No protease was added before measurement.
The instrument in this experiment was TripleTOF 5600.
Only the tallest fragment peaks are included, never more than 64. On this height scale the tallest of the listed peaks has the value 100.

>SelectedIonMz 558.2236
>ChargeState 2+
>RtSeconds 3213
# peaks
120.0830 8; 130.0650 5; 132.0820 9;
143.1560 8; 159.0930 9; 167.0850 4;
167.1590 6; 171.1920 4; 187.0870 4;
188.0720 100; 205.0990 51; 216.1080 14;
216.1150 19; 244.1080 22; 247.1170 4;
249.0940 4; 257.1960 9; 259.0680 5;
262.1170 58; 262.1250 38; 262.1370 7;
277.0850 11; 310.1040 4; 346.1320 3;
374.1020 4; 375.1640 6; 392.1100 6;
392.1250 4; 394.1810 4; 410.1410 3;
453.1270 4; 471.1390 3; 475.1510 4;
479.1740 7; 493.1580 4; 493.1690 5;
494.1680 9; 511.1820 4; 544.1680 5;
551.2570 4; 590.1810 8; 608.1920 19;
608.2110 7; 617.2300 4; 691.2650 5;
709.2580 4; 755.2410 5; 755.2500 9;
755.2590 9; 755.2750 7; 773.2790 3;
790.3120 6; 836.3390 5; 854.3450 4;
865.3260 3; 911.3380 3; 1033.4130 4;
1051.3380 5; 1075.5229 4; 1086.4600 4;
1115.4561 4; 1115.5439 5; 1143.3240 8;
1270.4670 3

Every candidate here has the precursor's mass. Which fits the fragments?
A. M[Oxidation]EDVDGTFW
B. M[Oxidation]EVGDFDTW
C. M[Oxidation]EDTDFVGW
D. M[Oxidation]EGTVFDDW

Which one? C, M[Oxidation]EDTDFVGW.

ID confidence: firm
Peak annotations:
120.0830,immonium F
159.0930,immonium W
187.0870,y1-H2O
205.0990,y1
244.1080,y2-H2O
249.0940,a2
262.1170,y2
277.0850,b2
374.1020,b3-H2O
392.1100,b3
475.1510,b4-H2O
479.1740,DTDF internal
493.1580,b4
590.1810,b5-H2O
608.1920,b5
755.2590,b6
911.3380,b8